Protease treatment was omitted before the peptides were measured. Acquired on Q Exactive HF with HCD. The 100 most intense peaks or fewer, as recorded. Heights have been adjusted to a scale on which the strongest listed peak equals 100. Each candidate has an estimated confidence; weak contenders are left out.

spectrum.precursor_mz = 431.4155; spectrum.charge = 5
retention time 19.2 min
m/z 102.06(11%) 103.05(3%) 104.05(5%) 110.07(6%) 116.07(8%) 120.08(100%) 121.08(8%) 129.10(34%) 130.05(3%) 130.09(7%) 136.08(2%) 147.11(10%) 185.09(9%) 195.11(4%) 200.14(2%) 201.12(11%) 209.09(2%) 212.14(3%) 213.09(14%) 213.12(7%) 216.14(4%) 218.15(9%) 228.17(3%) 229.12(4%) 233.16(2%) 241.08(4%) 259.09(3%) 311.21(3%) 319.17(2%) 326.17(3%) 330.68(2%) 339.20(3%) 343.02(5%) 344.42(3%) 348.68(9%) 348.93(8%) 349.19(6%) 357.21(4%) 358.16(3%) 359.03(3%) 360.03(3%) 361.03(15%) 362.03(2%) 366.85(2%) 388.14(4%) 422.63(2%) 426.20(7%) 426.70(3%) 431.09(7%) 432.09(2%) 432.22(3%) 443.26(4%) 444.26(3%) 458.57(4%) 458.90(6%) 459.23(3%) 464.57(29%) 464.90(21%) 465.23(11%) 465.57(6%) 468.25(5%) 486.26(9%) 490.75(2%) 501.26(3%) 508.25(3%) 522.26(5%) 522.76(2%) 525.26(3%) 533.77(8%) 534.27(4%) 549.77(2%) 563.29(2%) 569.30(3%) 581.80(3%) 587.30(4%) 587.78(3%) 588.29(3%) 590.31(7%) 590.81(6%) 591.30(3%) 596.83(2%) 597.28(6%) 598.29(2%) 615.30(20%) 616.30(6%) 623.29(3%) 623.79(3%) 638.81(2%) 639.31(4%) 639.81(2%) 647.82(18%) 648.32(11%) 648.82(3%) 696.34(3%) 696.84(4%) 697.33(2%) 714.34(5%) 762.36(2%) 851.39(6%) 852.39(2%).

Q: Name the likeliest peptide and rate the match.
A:
1. KVEEEFPDLSKHNNHMAK (very strong)

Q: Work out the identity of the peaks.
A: 102.06 imm. E, 104.05 imm. M, 110.07 imm. H, 120.08 imm. F, 121.08 imm. F isotope, 129.10 y1-H2O, 130.09 y1-NH3, 147.11 y1, 185.09 int PD-CO, 200.14 y2-H2O, 201.12 y2-NH3, 213.09 int PD, 216.14 int SK, 218.15 y2, 228.17 b2, 229.12 int VE, 241.08 int EE-H2O, 259.09 int EE, 326.17 int PDL, 339.20 b3-H2O, 349.19 y3, 357.21 b3, 358.16 int VEE, 388.14 int EEE, 426.20 y7^2, 426.70 y7^2 isotope, 464.57 y12^3, 464.90 y12^3 isotope, 465.23 y12^3 2nd isotope, 465.57 y12^3 3rd isotope, 468.25 b4-H2O, 486.26 b4, 525.26 y9-NH3^2, 533.77 y9^2, 534.27 y9^2 isotope, 581.80 y10-NH3^2, 587.30 a5, 587.78 b10^2, 590.31 y10^2, 590.81 y10^2 isotope, 591.30 y10^2 2nd isotope, 597.28 b5-H2O, 598.29 b5-H2O isotope, 615.30 b5, 616.30 b5 isotope, 638.81 y11-H2O^2, 639.31 y11-NH3^2, 647.82 y11^2, 648.32 y11^2 isotope, 648.82 y11^2 2nd isotope, 696.34 y12^2, 696.84 y12^2 isotope, 714.34 y6, 762.36 b6, 851.39 y7, 852.39 y7 isotope